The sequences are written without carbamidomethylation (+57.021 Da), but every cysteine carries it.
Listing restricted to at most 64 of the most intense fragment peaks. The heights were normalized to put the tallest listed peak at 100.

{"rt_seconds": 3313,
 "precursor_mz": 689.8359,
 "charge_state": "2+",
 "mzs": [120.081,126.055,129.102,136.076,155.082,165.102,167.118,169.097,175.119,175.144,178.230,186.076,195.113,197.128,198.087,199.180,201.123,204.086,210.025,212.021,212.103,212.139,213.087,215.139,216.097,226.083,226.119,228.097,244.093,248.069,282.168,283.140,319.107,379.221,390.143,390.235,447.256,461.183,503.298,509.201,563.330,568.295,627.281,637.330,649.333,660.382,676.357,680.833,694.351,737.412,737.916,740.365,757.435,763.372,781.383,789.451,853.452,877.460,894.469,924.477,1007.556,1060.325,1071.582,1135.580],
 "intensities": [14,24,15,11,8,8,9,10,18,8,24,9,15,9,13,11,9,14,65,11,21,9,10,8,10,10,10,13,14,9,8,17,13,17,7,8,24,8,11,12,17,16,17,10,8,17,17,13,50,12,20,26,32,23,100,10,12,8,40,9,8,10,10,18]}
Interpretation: QDPNAILAN(+0.98)M(+15.99)FK
ID confidence: 85%
Modified residues: deamidation on N9 and oxidation on M10
Chemical formula: C60H95N15O20S
Calculated monoisotopic mass: 1377.6599 Da
Bond coverage: 4 of 11
Assignments:
120.081,immonium F
129.102,y1-H2O
216.097,a2
226.083,b2-H2O
244.093,b2
509.201,b5-NH3
568.295,y10 2+
627.281,y5
680.833,prec-H2O 2+
740.365,y6
789.451,y7-CH4SO
853.452,y7
1071.582,y10-CH4SO
1135.580,y10

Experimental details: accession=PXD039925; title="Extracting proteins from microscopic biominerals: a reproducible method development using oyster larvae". organism=Magallana hongkongensis. Sample conditions: material: larval shell; time: larva. Enzyme: trypsin. Mass spectrometer: Orbitrap Fusion Lumos. Fragmentation method: HCD.